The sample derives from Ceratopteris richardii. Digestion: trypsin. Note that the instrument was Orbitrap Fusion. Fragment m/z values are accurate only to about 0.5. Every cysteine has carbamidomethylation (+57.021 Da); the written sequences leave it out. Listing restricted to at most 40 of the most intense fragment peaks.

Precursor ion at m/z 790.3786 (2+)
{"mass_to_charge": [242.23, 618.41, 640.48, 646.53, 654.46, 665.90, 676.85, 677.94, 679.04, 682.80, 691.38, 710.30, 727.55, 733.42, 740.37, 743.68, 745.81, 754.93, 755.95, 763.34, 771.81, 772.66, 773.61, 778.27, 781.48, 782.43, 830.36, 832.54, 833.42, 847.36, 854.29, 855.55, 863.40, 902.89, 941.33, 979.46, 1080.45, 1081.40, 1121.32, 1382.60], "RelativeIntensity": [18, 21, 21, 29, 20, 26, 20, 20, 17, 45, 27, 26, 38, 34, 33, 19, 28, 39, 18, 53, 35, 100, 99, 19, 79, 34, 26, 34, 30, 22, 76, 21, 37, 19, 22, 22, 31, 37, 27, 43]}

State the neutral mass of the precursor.
M = (m/z − 1.00728) × 2 = 1578.743 Da.

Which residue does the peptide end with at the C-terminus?
That is lysine (K).

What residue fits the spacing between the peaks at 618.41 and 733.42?
Taking the difference yields 115.01, in agreement with aspartate (D), residue mass 115.03.

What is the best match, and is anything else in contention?
#1 VVDGETFVDTESGPK (0.99)

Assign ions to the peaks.
m/z 781.48: precursor-H2O++
m/z 733.42: y7
m/z 832.54: y8
m/z 1080.45: y10
m/z 691.38: y13++
m/z 847.36: b8
m/z 979.46: y9
m/z 618.41: y6

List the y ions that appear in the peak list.
y6, y7, y8, y9, y10 and y13.

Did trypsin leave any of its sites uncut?
No, none.

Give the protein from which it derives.
peptidylprolyl isomerase (KP509_03G058700, A0A8T2V7Q5), residues 175 to 189.

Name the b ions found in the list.
b8.